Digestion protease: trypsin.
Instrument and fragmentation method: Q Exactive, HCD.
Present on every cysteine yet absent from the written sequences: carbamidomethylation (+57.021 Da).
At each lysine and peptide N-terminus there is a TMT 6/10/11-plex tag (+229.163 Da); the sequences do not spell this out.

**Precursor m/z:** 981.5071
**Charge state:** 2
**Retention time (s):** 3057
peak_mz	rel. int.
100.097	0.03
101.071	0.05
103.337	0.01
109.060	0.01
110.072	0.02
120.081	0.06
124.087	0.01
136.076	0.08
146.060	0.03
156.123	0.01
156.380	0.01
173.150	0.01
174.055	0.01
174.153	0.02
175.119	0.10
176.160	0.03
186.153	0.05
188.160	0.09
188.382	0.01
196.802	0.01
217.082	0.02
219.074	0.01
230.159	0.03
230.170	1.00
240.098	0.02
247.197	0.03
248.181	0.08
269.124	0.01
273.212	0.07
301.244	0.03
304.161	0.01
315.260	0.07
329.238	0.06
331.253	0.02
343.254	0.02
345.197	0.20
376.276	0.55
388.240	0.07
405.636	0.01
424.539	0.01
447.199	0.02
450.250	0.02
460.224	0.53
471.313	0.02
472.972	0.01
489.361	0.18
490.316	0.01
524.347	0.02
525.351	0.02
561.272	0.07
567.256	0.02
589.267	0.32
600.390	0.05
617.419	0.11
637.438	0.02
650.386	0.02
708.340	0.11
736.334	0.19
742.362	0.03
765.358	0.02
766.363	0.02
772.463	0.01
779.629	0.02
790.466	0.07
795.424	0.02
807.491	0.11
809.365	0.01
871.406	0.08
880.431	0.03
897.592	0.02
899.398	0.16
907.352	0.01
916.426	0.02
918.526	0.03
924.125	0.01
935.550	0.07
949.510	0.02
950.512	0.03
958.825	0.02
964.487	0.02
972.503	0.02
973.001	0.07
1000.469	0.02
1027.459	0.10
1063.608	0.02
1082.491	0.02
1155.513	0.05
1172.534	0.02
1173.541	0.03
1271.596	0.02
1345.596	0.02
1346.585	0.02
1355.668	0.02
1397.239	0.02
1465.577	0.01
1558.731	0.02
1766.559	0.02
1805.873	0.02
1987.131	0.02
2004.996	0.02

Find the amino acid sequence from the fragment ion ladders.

At charge 2+, a precursor m/z of 981.5071 gives a neutral mass of 1961.000 Da.

The y series is read from the C-terminus and starts from water plus a proton (19.018):
y1 376.276: +357.258 = K(+229.16)
y2 489.361: +113.085 = L/I
y3 617.419: +128.058 = Q
y4 807.491: +190.072 = W(+3.99)
y5 935.550: +128.059 = Q
y6 1063.608: +128.058 = Q
Mass difference, last y ion to MH+: 898.40 = an unassigned stretch

From a start of one proton (1.007), the b ions read from the N-terminal end:
b1 345.197: +344.190 = D with the terminal +229.16
b2 460.224: +115.027 = D
b3 589.267: +129.043 = E
b4 736.334: +147.067 = F
b5 899.398: +163.064 = Y
b6 1027.459: +128.061 = Q
b7 1155.513: +128.054 = Q
b8 1345.596: +190.083 = W(+3.99)
Subtract the last b ion from the whole peptide (MH+, less water): 598.40 = an unassigned stretch

Result: DDEFYQQW(+3.99)QLK, 1960.994 Da (calculated). The mass differences alone cannot distinguish L from I.

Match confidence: fairly high
Ions assigned:
101.071 → immonium Q
120.081 → immonium F
136.076 → immonium Y
230.170 → tag ion
345.197 → b1
376.276 → y1
447.199 → internal QQW(+3.99)
460.224 → b2
489.361 → y2
561.272 → a3
567.256 → internal FYQQ
589.267 → b3
600.390 → y3-NH3
617.419 → y3
708.340 → a4
736.334 → b4
790.466 → y4-NH3
807.491 → y4
871.406 → a5
899.398 → b5
918.526 → y5-NH3
935.550 → y5
972.503 → p-H2O^2
1027.459 → b6
1063.608 → y6
1155.513 → b7
1345.596 → b8